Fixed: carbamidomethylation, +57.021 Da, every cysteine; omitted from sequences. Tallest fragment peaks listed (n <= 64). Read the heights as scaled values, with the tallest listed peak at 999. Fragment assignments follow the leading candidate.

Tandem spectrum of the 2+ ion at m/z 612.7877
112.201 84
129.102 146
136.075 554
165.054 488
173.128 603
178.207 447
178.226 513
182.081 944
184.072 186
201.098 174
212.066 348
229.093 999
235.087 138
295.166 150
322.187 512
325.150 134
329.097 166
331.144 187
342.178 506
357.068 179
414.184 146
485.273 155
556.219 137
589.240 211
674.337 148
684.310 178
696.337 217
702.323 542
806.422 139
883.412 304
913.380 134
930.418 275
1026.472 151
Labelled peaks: 136.075 immonium Y, 182.081 y1, 201.098 a2, 212.066 b2-NH3, 229.093 b2, 295.166 y2, 325.150 b3-NH3, 331.144 internal-CGL, 342.178 b3, 485.273 internal-LK[GG]E, 589.240 internal-K[GG]ECG, 696.337 b5-NH3, 883.412 y6, 913.380 b7-NH3, 930.418 b7, 1026.472 b8-NH3
Hits: {"NNLK[GG]ECGLY": "99%"}
Modified residues: a diglycine remnant of ubiquitin on K4; Elemental formula: C51H81N15O18S; Calculated monoisotopic mass: 1223.5605 Da; Error: +0.3 ppm; Bonds covered: 4 of 8; Source protein: Guanine nucleotide-binding protein G(i) subunit alpha-3 (GNAI3, P08754); Position in protein: 346-354; Observed mass: 1223.561 Da

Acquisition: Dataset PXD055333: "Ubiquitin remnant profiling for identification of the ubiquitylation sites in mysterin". Origin (species): Homo sapiens. Experimental condition: strain: HEK293T; material: cells; genotype: mysterin RING finger mutant (H4014N) overexpression; extract: K-ε-GG ubiquitin remnant peptide enrichment. Digestion enzyme: trypsin. For these measurements the instrument was Orbitrap Fusion Lumos and fragmentation was done by HCD.